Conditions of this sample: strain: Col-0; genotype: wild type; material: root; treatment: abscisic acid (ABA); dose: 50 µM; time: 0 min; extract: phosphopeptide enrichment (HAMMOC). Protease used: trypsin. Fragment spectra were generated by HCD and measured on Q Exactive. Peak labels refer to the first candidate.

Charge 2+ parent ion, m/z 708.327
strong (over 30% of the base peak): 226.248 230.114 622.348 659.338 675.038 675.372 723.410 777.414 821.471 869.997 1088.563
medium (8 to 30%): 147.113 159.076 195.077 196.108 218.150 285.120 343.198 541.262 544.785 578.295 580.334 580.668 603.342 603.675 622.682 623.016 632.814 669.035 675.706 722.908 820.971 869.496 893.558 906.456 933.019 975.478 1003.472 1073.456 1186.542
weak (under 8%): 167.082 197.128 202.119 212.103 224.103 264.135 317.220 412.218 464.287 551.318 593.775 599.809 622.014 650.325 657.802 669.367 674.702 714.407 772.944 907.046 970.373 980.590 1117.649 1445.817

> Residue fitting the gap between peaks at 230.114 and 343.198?
Delta = 113.084; match: leucine or isoleucine (L/I) (residue mass 113.084).

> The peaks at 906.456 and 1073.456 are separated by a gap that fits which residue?
The difference is 167.000, which corresponds to serine (S) with phosphorylation, residue mass 166.998.

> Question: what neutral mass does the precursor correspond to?
Multiplying (m/z − 1.00728) by 2 gives a neutral mass of 1414.639 Da.

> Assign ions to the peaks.
147.113 y1 +K
218.150 y2 +A
317.220 y3 +V
464.287 y4 +F
551.318 y5 +S
777.414 y7 +PE
906.456 y8 +E
1073.456 y9 +S[Phospho]
1186.542 y10 +I
593.775 y10(2+)
657.802 y11(2+) +Q
230.114 b2 +TQ
343.198 b3 +I
975.478 y9-H3PO4
1088.563 y10-H3PO4
544.785 y10-H3PO4(2+)
212.103 b2-H2O
412.218 b4-H3PO4
541.262 b5-H3PO4
202.119 a2
659.338 parent-H3PO4(2+)

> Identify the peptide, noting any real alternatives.
TQIS[Phospho]EPESFVAK [secure]

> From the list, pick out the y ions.
y1, y2, y3, y4, y5, y7, y8, y9, y10 and y11.

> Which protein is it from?
Dehydrin ERD10 (ERD10, P42759), residues 58 to 69; the same sequence is also encoded elsewhere (other genes: 2).

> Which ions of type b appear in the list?
b2 and b3.

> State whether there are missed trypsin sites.
No missed cleavages.